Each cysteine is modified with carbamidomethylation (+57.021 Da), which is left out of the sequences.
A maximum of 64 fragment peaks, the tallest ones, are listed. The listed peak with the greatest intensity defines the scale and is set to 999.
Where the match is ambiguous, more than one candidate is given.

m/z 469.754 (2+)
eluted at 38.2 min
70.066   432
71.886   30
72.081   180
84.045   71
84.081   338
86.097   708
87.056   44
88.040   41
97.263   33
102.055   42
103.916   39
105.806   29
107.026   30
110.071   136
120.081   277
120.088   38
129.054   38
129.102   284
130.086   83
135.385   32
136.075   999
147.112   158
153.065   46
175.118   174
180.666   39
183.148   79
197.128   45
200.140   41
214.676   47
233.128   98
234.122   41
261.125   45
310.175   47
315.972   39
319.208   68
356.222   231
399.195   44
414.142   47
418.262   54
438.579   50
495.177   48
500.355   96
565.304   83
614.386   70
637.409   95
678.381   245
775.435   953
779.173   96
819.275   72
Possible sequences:
* YPLM(ox)LGTK [98%]
Theoretical neutral mass: 937.4943 Da
Share of listed intensity explained: 65%
Bond coverage: 5 of 7
Protein: Isocitrate dehydrogenase [NADP] (GSPATT00005218001, A0BPK2)
Location: 217-224
Protein's organism: Paramecium tetraurelia
Fragment ions: 147.112 is y1; 418.262 is y4; 565.304 is y5; 678.381 is y6; 775.435 is y7; 261.125 is b2; 129.102 is y1-H2O; 130.086 is y1-NH3; 614.386 is y6-CH4SO; 233.128 is a2; 70.066 is P immonium; 84.081 is K-NH3 immonium; 86.097 is L/I immonium; 136.075 is Y immonium

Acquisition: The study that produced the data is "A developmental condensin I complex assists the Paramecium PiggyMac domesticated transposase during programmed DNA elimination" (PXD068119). Source organism: Paramecium tetraurelia. Digest: trypsin. Measurements were performed with timsTOF Pro 2 as the instrument.